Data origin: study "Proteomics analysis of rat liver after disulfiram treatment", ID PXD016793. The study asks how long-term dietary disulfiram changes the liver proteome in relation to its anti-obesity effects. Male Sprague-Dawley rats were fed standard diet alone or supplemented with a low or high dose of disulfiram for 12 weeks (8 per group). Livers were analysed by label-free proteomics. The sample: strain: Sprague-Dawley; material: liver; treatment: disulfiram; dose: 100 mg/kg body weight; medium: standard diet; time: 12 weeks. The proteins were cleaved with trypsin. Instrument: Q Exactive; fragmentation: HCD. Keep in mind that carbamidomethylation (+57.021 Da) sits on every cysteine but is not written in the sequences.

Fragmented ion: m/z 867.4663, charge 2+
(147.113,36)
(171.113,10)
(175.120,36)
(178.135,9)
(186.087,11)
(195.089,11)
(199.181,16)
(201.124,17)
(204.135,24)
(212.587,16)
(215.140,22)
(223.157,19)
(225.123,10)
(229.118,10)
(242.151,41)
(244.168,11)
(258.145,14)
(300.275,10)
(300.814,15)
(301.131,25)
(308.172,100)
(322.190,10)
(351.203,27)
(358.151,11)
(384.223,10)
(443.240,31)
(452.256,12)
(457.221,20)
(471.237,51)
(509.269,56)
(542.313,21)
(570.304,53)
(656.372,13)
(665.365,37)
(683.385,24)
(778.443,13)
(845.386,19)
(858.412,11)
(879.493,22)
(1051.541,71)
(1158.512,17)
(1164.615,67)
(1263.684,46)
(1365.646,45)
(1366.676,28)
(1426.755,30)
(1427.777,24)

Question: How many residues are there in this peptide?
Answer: 17 residues.

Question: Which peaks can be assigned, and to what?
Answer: y1 147.113 | y2 204.135 | y3 351.203 | y4 452.256 | y5 509.269 | y7 665.365 | y8 778.443 | y9 879.493 | y11 1051.541 | y12 1164.615 | y13 1263.684 | y14 1426.755 | b2 171.113 | b3 308.172 | b4 471.237 | b5 570.304 | b6 683.385 | a4 443.240 | int GH 195.089 | int TL 215.140 | int VGT 258.145 | int HY 301.131 | int GHY 358.151 | int GHYV 457.221

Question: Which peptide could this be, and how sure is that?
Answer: IGHYVLGDTLGVGTFGK
P(correct): 99%
Next best: none in contention

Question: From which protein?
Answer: 5'-AMP-activated protein kinase catalytic subunit alpha-2 (Prkaa2, Q09137), residues 13 to 29.

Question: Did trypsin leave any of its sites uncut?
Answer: No, none.